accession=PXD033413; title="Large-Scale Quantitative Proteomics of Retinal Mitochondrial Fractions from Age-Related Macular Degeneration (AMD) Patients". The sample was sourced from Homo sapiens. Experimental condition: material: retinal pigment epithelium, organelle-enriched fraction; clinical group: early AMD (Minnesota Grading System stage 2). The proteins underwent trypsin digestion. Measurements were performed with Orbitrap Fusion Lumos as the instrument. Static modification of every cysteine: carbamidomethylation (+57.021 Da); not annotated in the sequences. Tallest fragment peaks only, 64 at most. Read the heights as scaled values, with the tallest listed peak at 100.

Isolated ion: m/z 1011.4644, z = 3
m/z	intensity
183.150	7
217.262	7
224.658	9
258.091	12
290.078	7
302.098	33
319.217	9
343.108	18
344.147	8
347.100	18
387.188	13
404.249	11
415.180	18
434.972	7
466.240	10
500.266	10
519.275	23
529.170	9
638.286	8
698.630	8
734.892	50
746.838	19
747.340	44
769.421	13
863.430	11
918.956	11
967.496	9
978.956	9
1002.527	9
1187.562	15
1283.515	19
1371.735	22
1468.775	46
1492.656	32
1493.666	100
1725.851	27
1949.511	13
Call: EACGELTGTVCEPCPPGTYIAHLN(deam)GLSK - low, 60% or none of these - low, 40%
Precursor neutral mass: 3031.371 Da
Assigned peaks: y(14)^2 (734.892) | y(14) (1468.775) | y(16) (1725.851) | y(5) (519.275) | y(13) (1371.735) | b(3)-H2O (343.108) | int(CGE) (347.100) | y(7) (769.421) | y(16)^2 (863.430) | y(4) (404.249) | y(17)-H2O^2 (918.956) | b(5)-H2O (529.170)